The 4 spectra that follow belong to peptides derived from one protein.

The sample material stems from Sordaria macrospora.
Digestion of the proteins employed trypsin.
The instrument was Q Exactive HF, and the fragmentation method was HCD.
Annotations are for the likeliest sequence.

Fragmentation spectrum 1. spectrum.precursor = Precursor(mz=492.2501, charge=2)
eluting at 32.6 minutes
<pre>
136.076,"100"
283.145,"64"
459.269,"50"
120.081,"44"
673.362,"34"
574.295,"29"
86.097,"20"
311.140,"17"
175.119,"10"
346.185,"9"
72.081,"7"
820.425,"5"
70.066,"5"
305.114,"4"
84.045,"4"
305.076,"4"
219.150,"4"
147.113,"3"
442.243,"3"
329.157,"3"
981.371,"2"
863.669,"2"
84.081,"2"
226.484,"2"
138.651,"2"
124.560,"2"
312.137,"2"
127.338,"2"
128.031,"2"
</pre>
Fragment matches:
  136.08 Y immonium
  283.15 a2
  459.27 y4
  120.08 F immonium
  673.36 y6
  574.30 y5
  86.10 L/I immonium
  311.14 b2
  175.12 y1
  346.19 y3
  72.08 V immonium
  442.24 y4-NH3
  329.16 y3-NH3
Proposed sequence: YFVDIGNR [0.99]

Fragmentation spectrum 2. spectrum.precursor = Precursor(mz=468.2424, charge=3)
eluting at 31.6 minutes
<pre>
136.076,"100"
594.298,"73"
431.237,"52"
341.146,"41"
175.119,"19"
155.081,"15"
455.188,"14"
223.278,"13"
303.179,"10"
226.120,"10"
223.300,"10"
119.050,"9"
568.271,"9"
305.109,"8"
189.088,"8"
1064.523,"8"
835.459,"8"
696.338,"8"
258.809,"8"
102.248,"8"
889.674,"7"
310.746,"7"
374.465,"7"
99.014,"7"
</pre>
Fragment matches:
  136.08 Y immonium
  594.30 y4
  431.24 y3
  341.15 internal PGAD
  175.12 y1
  155.08 internal PG
  455.19 internal PGADN
  303.18 y2
  226.12 internal PGA
  568.27 internal PGADNL
  1064.52 y9
  696.34 b8
Proposed sequence: AGLPGADNLYQQR [0.99]

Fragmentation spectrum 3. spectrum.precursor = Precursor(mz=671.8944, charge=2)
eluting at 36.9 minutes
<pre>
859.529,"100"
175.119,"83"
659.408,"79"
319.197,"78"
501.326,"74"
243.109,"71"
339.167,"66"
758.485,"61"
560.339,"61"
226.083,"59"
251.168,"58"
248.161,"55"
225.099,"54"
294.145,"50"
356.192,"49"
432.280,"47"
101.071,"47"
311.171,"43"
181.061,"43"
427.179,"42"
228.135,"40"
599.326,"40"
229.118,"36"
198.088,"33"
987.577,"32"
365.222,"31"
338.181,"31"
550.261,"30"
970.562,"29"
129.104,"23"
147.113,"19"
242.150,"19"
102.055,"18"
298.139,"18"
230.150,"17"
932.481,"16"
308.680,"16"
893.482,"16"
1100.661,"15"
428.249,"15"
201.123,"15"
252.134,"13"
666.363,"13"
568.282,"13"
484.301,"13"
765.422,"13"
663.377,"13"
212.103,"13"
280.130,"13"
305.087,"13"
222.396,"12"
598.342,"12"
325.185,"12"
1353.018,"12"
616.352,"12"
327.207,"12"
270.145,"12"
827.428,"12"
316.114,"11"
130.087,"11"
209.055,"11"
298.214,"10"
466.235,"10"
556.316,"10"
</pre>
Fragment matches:
  859.53 y8
  659.41 y6
  319.20 y3
  243.11 b2
  339.17 b3-NH3
  758.49 y7
  560.34 y5
  226.08 b2-NH3
  248.16 y2
  225.10 b2-H2O
  356.19 b3
  432.28 y4
  101.07 a1
  228.14 internal NL
  987.58 y9
  338.18 b3-H2O
  970.56 y9-NH3
  129.10 y1-H2O
  147.11 y1
  242.15 internal LQ
  230.15 y2-H2O
  893.48 b8-H2O
  1100.66 y10
  428.25 internal QTVV
  201.12 internal TV
  666.36 b6-H2O
  765.42 b7-H2O
  663.38 precursor-NH3²⁺
  130.09 y1-NH3
  466.24 b4-H2O
Proposed sequence: QNLQTVVQIATK [0.90]

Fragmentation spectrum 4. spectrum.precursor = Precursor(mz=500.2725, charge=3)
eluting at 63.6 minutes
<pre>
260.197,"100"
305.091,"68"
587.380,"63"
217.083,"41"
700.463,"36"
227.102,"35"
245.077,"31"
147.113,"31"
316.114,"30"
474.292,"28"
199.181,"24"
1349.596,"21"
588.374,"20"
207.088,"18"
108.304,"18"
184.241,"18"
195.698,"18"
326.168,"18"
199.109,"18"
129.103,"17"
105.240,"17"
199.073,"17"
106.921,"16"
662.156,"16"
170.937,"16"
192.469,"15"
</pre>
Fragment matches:
  260.20 y2
  587.38 y5
  217.08 a2
  700.46 y6
  227.10 internal PE
  245.08 b2
  147.11 y1
  316.11 b3
  474.29 y4
  199.11 internal PE-CO
  129.10 y1-H2O
Proposed sequence: DEAASPEVIIVDLK [0.99]

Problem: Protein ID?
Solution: Clathrin heavy chain (SMACR_05963, A0A8S8ZQY1).